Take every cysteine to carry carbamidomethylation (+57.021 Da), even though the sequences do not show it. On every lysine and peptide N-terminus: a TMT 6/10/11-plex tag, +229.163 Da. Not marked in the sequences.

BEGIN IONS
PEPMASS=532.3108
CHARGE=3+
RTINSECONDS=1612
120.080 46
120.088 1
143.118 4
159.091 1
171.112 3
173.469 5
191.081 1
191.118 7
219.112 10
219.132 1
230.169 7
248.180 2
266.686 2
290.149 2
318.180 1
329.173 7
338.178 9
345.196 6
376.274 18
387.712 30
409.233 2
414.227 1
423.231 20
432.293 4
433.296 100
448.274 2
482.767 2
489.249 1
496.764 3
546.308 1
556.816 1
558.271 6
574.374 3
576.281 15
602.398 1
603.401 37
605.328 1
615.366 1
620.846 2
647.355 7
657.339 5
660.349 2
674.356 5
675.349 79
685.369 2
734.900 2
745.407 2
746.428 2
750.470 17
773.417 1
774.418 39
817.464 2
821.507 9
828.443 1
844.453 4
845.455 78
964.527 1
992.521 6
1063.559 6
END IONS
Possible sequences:
1) N[Deamidated]GSSVVAFAVGK: firm, 99%
Mods: deamidation on N1; Elemental formula: C66[13C]8H121N15[15N]2O21; Cleavages seen: 10 of 11; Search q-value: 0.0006; Protein's organism: Chaetomium thermophilum; Order not fixed by the main ion series: G2-S3
Annotated peaks:
y1	376.274
y2	433.296
y3^2	266.686
y4	603.401
y5	750.470
y6	821.507
b1	345.196
b3	489.249
b4	576.281
b5	675.349
b6	774.418
b7	845.455
b8	992.521
b9	1063.559
b4-H2O	558.271
b5-H2O	657.339
a5	647.355
a6	746.428
a7	817.464
a8	964.527
int(VA-CO)	143.118
int(VA)	171.112
int(AF-CO)	191.118
int(AF)	219.112
int(AFA)	290.149
int(VAF)	318.180
imm(F)	120.080
tag ion	230.169

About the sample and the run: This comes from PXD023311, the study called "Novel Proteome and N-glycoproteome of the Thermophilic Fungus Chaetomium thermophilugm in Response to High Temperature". Organism(s): Thermochaetoides thermophila. The sample: strain: CGMCC 3.17990; material: mycelium; medium: CCM medium; time: 3 days growth; temperature: 30, 50 and 55 °C mixed in one TMT set; fraction: 13. The protein sample was treated with trypsin for digestion. Instrument used: Q Exactive Plus. Fragmentation used: HCD.